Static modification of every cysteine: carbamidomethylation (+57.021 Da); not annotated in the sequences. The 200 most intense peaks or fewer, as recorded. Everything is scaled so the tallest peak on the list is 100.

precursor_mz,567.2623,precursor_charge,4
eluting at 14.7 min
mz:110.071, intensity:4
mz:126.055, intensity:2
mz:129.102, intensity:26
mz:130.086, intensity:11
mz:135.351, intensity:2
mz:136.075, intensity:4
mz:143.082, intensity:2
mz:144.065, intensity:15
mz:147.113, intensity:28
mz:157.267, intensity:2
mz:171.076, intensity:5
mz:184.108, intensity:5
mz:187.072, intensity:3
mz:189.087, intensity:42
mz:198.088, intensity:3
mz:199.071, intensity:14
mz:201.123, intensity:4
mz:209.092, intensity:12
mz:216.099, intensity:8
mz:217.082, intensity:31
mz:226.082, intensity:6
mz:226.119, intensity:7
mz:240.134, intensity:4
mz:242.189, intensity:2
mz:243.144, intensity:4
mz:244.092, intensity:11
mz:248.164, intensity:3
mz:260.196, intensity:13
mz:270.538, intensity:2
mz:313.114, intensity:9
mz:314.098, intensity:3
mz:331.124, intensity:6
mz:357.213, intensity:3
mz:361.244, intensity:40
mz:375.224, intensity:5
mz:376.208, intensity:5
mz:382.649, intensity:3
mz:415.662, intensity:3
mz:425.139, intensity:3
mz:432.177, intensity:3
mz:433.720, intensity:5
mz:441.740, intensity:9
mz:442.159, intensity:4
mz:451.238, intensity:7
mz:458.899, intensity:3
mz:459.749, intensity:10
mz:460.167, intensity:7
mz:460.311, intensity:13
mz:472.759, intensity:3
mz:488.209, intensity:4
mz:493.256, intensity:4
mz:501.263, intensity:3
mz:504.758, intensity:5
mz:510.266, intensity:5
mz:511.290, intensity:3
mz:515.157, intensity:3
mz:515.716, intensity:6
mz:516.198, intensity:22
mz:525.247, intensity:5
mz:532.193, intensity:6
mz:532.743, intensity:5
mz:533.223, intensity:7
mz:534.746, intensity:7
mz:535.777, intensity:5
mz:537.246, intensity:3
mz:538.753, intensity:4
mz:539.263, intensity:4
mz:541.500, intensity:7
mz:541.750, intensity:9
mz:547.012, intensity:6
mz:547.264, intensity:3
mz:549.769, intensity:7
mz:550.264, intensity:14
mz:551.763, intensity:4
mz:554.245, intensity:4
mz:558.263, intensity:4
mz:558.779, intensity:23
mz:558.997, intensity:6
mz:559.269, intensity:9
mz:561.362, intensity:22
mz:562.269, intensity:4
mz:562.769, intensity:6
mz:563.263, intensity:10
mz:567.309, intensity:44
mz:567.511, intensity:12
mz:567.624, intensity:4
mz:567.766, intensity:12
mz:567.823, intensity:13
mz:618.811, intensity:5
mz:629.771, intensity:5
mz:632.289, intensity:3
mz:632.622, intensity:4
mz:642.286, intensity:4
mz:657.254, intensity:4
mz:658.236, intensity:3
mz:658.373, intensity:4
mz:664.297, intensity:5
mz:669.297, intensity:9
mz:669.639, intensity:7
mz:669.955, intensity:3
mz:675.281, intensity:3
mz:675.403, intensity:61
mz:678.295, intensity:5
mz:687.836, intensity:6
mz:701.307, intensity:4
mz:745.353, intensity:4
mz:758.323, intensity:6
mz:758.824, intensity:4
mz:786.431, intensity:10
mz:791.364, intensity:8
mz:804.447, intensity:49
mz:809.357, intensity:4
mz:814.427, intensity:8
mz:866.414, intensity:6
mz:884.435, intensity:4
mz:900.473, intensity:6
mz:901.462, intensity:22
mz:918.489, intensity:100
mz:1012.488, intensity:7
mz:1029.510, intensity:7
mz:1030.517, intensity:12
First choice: NKEDQYDHLDAADM[+15.9949]TKVEK [90%]
Mods: oxidation on M14 | Molecular formula: C94H148N26O37S | Mass error: -0.8 ppm | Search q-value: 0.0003 | Protein match: Heat shock 70 kDa protein 4 (HSPA4, P34932) | Residues: 718-736 | Organism: Homo sapiens | Precursor neutral mass: 2265.020 Da
Ions assigned: y(1) at 147.11 | y(3) at 375.22 | y(6)²⁺ at 376.21 | y(7)²⁺ at 433.72 | y(9)²⁺ at 504.76 | y(10)²⁺ at 562.27 | y(11)²⁺ at 618.81 | y(16)³⁺ at 632.29 | y(18)⁴⁺ at 538.75 | b(2) at 243.14 | b(8)²⁺ at 515.72 | b(10)²⁺ at 629.77 | b(13)²⁺ at 758.32 | b(17)³⁺ at 664.30 | y(1)-H2O at 129.10 | y(1)-NH3 at 130.09 | y(3)-H2O at 357.21 | y(9)-CH4SO²⁺ at 472.76 | b(2)-NH3 at 226.12 | parent-H2O⁴⁺ at 562.77 | immonium H at 110.07 | immonium Y at 136.08 | y(16)³⁺ isotope at 632.62 | b(13)²⁺ isotope at 758.82

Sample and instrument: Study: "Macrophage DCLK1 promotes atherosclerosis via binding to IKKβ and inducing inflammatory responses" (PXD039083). Sample source (organism): Homo sapiens. The digestion used trypsin. Tandem mass spectra were obtained on Q Exactive Plus by means of HCD fragmentation.